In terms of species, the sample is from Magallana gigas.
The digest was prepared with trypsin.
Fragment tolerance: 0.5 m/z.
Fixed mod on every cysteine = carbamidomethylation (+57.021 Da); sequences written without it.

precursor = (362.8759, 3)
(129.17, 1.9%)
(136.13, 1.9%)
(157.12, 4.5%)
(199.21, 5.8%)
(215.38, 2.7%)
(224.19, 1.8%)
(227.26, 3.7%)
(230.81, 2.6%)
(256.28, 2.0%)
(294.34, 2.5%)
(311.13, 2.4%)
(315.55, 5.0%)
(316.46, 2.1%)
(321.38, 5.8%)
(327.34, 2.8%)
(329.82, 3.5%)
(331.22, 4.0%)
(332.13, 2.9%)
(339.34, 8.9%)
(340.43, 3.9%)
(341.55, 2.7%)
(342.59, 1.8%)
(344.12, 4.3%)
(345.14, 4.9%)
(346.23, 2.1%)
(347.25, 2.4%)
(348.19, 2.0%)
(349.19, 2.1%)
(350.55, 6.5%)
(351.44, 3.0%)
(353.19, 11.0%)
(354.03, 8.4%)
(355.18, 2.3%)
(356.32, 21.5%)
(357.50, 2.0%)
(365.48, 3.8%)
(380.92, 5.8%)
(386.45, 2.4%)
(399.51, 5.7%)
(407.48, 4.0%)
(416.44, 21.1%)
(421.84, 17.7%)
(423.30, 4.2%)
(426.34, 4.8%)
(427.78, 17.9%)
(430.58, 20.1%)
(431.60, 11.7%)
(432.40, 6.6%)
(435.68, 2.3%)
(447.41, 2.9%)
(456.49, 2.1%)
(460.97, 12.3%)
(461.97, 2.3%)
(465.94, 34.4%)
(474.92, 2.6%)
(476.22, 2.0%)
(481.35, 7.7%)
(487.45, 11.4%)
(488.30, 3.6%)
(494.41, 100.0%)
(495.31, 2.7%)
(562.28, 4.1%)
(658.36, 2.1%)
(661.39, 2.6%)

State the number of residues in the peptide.
Residues: 11.

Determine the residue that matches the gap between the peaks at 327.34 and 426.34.
The spacing of 99.00 matches valine (V), whose residue mass is 99.07.

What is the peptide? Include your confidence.
VGVAVVDDGKK
Confidence: firm

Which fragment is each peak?
ion	m/z
b2	157.12
b3	256.28
b4	327.34
y8^2+	416.44
b5	426.34
y9^2+	465.94
y10^2+	494.41
y5	562.28
y6	661.39

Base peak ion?
The m/z 494.41 peak is y10^2+, meaning the last 10 residues (GVAVVDDGKK), charge 2+.

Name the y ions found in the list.
y5, y6, y8, y9 and y10.